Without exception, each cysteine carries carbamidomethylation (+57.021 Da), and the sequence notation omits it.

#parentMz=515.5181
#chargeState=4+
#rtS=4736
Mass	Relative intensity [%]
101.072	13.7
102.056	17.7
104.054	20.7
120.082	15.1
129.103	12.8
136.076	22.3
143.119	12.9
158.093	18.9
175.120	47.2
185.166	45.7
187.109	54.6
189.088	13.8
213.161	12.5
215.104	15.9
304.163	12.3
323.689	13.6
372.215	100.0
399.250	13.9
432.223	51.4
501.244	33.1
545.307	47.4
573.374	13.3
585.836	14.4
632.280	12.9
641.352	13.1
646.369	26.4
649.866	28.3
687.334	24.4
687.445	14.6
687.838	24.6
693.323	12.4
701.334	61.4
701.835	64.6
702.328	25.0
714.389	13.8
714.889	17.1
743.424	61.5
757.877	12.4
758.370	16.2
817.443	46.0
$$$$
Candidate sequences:
- SREQMEQLRNELLQER: 99%
Intensity explained: 46%
Backbone bonds with an ion: 9 of 15
From protein: Cingulin-like protein 1 (CGNL1, Q0VF96)
Taxon: Homo sapiens
Stretches of unproven order: S1-Q4, L8-E11
Marked peaks: Imm-Q at 101.072; Imm-E at 102.056; Imm-M at 104.054; y1-NH3 at 158.093; y1 at 175.120; y2 at 304.163; y3 at 432.223; b4 at 501.244; y4 at 545.307; y9(2+) at 585.836; b5 at 632.280; y10-NH3(2+) at 641.352; y10(2+) at 649.866; b11(2+) at 701.334; b11(2+) M+1 at 701.835; y11(2+) at 714.389; y11(2+) M+1 at 714.889; b12(2+) at 757.877

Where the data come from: The sample material stems from Homo sapiens. Sample conditions: method: Q Exactive, LC-MS/MS. Proteins were proteolysed with trypsin. Frag. method: HCD.